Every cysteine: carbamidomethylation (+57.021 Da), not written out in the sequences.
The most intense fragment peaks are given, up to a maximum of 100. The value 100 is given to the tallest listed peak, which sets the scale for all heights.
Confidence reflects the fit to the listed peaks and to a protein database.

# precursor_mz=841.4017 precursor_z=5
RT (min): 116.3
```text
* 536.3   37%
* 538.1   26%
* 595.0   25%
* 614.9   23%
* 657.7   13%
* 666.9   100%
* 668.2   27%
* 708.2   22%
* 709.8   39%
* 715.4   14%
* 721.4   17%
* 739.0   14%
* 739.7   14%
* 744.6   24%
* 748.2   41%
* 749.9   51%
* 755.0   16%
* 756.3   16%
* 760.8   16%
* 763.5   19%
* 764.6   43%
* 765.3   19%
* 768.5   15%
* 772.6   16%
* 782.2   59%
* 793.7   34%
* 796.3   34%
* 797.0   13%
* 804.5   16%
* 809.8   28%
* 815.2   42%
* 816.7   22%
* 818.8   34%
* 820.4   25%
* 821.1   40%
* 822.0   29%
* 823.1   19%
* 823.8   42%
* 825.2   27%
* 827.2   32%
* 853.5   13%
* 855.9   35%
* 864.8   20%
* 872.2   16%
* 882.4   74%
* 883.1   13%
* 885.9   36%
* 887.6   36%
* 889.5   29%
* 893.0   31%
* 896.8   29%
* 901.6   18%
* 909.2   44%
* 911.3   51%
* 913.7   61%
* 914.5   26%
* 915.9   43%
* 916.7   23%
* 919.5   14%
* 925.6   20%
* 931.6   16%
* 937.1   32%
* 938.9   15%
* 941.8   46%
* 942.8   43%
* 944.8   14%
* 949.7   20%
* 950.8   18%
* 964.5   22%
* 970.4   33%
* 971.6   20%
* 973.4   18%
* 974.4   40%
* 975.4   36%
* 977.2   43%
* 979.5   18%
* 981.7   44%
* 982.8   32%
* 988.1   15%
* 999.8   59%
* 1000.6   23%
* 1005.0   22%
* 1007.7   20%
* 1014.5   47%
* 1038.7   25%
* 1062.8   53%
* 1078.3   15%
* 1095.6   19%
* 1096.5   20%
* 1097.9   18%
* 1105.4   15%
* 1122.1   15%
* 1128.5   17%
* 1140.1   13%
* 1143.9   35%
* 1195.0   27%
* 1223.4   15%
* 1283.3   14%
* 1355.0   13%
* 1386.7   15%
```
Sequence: M(+15.99)LGQTPTKEELDAIIEEVDEDGSGTIDFEEFLVMMVR, favoured; or MLGQTPTKEELDAIIEEVDEDGSGTIDFEEFLVM(+15.99)MVR, outside chance; or MLGQTPTKEELDAIIEEVDEDGSGTIDFEEFLVMM(+15.99)VR, outside chance
These differ only in where the modification sits.
Identified fragments under the best match: y4 536.3 | b14²⁺ 772.6 | y19²⁺ 1095.6

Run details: Enzyme: trypsin. Which fragmentation method? CID. Fragments were measured at unit resolution, so match them within 0.5 m/z.